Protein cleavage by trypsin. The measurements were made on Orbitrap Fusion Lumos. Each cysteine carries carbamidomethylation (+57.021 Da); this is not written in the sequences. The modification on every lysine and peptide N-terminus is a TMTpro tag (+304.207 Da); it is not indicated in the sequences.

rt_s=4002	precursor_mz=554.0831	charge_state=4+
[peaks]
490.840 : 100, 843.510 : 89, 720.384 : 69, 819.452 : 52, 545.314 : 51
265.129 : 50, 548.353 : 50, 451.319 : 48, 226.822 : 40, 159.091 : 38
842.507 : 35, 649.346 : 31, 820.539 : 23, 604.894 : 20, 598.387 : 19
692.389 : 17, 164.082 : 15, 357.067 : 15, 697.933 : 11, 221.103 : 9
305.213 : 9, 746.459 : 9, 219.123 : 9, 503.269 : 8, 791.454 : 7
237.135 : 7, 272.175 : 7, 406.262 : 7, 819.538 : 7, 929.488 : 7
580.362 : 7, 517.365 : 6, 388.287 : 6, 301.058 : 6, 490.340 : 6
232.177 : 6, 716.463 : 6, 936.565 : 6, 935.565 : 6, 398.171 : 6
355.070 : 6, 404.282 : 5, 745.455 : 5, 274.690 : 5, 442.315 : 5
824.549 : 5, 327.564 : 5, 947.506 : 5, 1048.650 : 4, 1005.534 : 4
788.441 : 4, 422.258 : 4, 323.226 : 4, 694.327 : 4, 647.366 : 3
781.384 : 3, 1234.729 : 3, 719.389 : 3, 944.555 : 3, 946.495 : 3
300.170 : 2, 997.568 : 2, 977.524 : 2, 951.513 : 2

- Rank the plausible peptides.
  TEGGAVWLDPKK
How sure: 99%

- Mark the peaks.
    451.319 y1
  442.315 y2²⁺
  490.840 y3²⁺
  327.564 y3³⁺
  548.353 y4²⁺
  604.894 y5²⁺
  697.933 y6²⁺
  406.262 b1
  649.346 b4
  720.384 b5
  819.452 b6
  1005.534 b7
  692.389 a5
  791.454 a6
  272.175 int WL-CO
  300.170 int WL
  159.091 immonium W
  305.213 whole tag

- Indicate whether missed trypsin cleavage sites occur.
  After K11; 1 in total.

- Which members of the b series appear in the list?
  b1, b4, b5, b6 and b7.

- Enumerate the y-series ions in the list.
  y1, y2, y3, y4, y5 and y6.

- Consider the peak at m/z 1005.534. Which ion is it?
  The signal at m/z 1005.534 corresponds to b7, namely the first 7 residues (TEGGAVW), charge 1+.